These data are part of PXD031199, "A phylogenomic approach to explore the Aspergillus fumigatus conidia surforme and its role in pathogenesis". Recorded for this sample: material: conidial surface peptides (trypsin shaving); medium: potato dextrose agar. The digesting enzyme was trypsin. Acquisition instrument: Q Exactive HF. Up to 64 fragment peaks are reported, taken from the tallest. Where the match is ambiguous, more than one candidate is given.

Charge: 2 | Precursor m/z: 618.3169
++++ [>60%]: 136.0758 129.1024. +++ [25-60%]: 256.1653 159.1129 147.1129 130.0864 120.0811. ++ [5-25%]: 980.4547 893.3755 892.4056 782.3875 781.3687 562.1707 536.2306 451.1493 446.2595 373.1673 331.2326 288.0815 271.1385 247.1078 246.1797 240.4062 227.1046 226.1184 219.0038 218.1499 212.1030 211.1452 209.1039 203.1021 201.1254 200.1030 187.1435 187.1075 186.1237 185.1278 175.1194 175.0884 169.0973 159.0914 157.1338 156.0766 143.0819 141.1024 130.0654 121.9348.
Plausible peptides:
#1 AAIAQYGDDLAK | 0.99
Modifications: none
Elemental formula: C54H86N14O19
Calculated mass: 1234.6194 Da
Explained intensity: 49%
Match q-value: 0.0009
Measured neutral mass: 1234.619 Da
Labelled peaks: 147.11: y1 +K, 218.15: y2 +A, 331.23: y3 +L, 446.26: y4 +D, 781.37: y7 +YGD, 980.45: y9 +AQ, 143.08: b2 +AA, 256.17: b3 +I, 129.10: y1-H2O, 130.09: y1-NH3, 201.13: y2-NH3, 892.41: y8-NH3, 288.08: GDD internal, 136.08: Y immonium